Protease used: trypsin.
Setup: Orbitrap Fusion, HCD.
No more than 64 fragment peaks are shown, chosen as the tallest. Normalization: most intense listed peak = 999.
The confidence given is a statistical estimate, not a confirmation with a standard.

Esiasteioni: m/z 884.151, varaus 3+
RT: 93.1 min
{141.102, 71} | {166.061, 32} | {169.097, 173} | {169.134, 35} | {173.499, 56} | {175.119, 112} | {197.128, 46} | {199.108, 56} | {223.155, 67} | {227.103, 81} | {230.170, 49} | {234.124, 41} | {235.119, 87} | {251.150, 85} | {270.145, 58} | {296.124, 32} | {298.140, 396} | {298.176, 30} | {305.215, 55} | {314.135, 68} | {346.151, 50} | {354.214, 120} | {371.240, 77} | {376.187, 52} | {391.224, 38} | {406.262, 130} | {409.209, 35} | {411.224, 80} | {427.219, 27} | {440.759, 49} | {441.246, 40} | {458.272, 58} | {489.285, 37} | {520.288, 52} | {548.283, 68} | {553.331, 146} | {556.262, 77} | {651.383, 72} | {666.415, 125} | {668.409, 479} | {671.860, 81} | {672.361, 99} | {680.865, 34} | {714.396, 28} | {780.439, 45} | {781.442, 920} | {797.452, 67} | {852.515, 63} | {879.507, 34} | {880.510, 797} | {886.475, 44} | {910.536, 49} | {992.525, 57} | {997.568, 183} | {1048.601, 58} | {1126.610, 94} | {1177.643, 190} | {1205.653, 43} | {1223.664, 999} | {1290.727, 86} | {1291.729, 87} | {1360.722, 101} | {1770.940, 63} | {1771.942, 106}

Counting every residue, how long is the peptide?
It has 21 residues.

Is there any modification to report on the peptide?
Modified: yes (a TMTpro tag on the N-terminus).

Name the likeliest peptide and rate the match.
[TMTpro]-TFLDVPAELHPESLEPLSPVR (confident, 99%)

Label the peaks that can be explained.
PA-CO internal 141.10
PA internal 169.10
VP-CO internal 169.13
y1 175.12
VP internal 197.13
PE-CO internal 199.11
LH-CO internal 223.16
PE internal 227.10
HP internal 235.12
LH internal 251.15
PES-H2O internal 296.12
PAE internal 298.14
PLS internal 298.18
intact tag 305.22
PES internal 314.14
y3-NH3 354.21
y3 371.24
FLD internal 376.19
b1 406.26
PAEL internal 411.22
PESL internal 427.22
y4-NH3 441.25
y4 458.27
PAELH internal 548.28
b2 553.33
PESLE internal 556.26
y6-NH3 651.38
b3 666.42
y6 668.41
y12-H2O^2+ 671.86
y12-H2O^2+ M+1 672.36
y12^2+ 680.87
b10^2+ 714.40
b4 781.44
y7 797.45
a5 852.52
b5 880.51
y8 910.54
y9 997.57
b7 1048.60
y10 1126.61
b8 1177.64
y11-H2O 1205.65
y11 1223.66
b9 1290.73
b9 M+1 1291.73
y12 1360.72
y16 1770.94
y16 M+1 1771.94